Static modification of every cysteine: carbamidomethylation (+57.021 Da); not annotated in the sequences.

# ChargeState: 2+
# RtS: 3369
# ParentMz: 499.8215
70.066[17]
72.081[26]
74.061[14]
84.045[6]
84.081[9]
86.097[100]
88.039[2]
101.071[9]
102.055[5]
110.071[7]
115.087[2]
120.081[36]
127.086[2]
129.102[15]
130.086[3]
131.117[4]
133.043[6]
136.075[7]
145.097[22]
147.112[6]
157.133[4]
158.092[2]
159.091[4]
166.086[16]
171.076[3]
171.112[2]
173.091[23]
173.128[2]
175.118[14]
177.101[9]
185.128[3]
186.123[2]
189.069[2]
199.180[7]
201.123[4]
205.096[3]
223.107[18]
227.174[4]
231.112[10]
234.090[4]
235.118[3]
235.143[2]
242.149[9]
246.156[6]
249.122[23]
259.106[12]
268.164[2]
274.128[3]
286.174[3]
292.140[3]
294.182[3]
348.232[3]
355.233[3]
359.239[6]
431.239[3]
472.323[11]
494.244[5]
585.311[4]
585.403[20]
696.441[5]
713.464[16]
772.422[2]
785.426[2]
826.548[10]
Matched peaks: 175.12 [y1 +R]; 246.16 [y2 +A]; 359.24 [y3 +L]; 472.32 [y4 +L]; 585.40 [y5 +L]; 713.46 [y6 +Q]; 826.55 [y7 +L]; 173.09 [b2 +TA]; 286.17 [b3 +L]; 158.09 [y1-NH3]; 696.44 [y6-NH3]; 268.16 [b3-H2O]; 74.06 [a1]; 145.10 [a2]; 157.13 [AL-CO internal]; 185.13 [AL internal]; 199.18 [LL-CO internal]; 227.17 [LL internal]; 242.15 [LQ internal]; 355.23 [LQL internal]; 84.05 [imm Q-NH3]; 86.10 [imm L/I]; 101.07 [imm Q]
Peptide call: TALQLLLAR - secure
Modified residues: none | Molecular formula: C45H83N13O12 | Theoretical neutral mass: 997.6284 Da | Precursor mass error: +0.0 ppm | Backbone bonds with an ion: 7 of 8 | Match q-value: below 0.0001 | Protein: K Homology domain-containing protein (PTTT1_LOCUS31660, A0A8J9TG00) | Position in protein: 251-259

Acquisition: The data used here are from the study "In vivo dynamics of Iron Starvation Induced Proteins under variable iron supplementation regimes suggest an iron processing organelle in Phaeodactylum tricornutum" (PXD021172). organism=Phaeodactylum tricornutum. Experimental condition: material: cells. Digest: trypsin. Data were collected on Q Exactive Plus.